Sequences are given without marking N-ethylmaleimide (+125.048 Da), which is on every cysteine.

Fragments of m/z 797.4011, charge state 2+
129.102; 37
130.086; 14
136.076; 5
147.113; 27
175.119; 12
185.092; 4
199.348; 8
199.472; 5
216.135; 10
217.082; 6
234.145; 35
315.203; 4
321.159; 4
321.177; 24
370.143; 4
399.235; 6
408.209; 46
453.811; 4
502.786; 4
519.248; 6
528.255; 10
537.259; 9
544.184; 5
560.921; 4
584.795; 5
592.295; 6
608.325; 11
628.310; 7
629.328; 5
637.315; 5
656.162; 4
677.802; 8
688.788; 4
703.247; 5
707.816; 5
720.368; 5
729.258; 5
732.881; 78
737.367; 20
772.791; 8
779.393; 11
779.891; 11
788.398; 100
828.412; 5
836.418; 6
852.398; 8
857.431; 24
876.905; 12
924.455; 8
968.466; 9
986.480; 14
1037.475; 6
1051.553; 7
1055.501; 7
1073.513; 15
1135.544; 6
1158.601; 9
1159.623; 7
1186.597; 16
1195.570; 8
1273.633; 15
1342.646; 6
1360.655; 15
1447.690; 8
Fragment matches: 129.102 (y1-H2O), 130.086 (y1-NH3), 147.113 (y1), 216.135 (y2-H2O), 217.082 (internal ES), 234.145 (y2), 321.177 (y3), 399.235 (b3), 408.209 (y4), 528.255 (b9-H2O²⁺), 537.259 (b9²⁺), 584.795 (b10-H2O²⁺), 608.325 (y6), 628.310 (b11-H2O²⁺), 629.328 (b5), 637.315 (b11²⁺), 732.881 (y13²⁺), 737.367 (y7), 788.398 (prec-H2O²⁺), 852.398 (y8), 857.431 (b7), 968.466 (b8-H2O), 986.480 (b8), 1055.501 (b9-H2O), 1073.513 (b9), 1158.601 (a10), 1186.597 (b10), 1195.570 (y11), 1273.633 (b11), 1342.646 (b12-H2O), 1360.655 (b12), 1447.690 (b13)
Likeliest peptide: EIRTELDESISSSK (prob. 0.99)
Mods: none; Error: -1.1 ppm; Share of listed intensity explained: 76%; Bonds covered: 11 of 13; From protein: non-specific serine/threonine protein kinase (sti, M9PI41); Species: Drosophila melanogaster; Precursor neutral mass: 1592.788 Da

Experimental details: The sample material stems from Drosophila melanogaster. Sample details: strain: S2R+; material: cells; genotype: control knockdown (lacZ dsRNA). Enzymatic digestion was performed using trypsin. The spectra come from Q Exactive Plus, and fragmentation was by HCD.